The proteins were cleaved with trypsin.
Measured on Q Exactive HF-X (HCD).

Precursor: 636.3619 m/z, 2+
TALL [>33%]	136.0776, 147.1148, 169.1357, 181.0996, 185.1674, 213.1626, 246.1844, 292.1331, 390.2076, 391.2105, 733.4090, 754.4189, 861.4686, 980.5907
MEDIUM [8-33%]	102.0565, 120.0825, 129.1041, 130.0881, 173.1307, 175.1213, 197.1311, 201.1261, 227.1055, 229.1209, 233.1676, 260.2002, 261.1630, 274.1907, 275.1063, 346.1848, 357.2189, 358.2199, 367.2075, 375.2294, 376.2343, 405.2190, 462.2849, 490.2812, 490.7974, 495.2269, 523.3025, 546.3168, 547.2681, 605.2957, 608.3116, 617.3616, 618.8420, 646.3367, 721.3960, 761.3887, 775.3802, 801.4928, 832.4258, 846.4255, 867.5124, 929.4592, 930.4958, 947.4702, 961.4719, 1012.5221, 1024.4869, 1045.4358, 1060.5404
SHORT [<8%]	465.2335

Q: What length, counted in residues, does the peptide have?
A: 10 residues in total.

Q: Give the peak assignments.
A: 147.1148 [y1] | 260.2002 [y2] | 617.3616 [y5] | 754.4189 [y6] | 867.5124 [y7] | 980.5907 [y8] | 490.7974 [y8++] | 292.1331 [b2] | 405.2190 [b3] | 1012.5221 [b8] | 129.1041 [y1-H2O] | 130.0881 [y1-NH3] | 546.3168 [y9-NH3++] | 275.1063 [b2-NH3] | 495.2269 [internal-IHDE] | 102.0565 [imm E] | 136.0776 [imm Y]

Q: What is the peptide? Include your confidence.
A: YQIIHDELLK
Confidence: confident, 99%
Likely co-fragmented peptide: VLVEAGVSEDVR/2 at m/z 636.85, with 175.1213 [y1] | 213.1626 [b2] | 274.1907 [y2] | 605.2957 [y5] | 761.3887 [y7] | 832.4258 [y8] | 961.4719 [y9] | 1060.5404 [y10]